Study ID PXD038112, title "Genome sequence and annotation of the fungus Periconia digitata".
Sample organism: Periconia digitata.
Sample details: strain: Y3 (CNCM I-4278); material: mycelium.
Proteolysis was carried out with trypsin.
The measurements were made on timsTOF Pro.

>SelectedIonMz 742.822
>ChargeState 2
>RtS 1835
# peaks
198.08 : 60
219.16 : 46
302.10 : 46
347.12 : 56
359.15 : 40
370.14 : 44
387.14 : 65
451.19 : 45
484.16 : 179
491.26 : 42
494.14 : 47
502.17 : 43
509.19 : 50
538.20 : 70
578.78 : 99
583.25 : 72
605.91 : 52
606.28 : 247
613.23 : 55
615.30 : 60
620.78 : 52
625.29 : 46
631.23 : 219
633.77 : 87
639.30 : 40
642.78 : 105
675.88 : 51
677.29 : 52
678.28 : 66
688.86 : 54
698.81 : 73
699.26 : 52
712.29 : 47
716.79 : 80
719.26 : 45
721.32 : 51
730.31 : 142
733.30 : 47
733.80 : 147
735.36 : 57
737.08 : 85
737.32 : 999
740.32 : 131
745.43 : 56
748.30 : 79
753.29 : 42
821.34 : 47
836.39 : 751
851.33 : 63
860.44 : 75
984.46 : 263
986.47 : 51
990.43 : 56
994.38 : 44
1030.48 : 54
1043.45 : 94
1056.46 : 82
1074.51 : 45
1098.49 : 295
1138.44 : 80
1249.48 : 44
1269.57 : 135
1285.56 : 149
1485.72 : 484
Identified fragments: 491.26: y5+; 606.28: y6+; 737.32: y7+; 836.39: y8+; 1098.49: y10+; 642.78: y12++; 387.14: b4+; 502.17: b5+; 748.30: b7+; 994.38: b9+; 633.77: y12-H2O++; 484.16: b5-H2O+; 631.23: b6-H2O+; 730.31: b7-H2O+; 1249.48: b12-H2O+; 359.15: a4+; 733.80: precursor-H2O++; 302.10: GED internal
Proposed sequence: EAGEDFVMDAAMAK
Confidence: very high
Modifications: none; Chemical formula: C62H97N15O23S2; Theoretical neutral mass: 1483.6323 Da; Share of listed intensity explained: 50%; Cleavages seen: 7 of 13; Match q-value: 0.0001; Protein match: Short/branched chain specific acyl-CoA dehydrogenase, mitochondrial (PDIGIT_LOCUS12665, A0A9W4UP24); Stretches of unproven order: E1-A2, G3-E4, A10-K14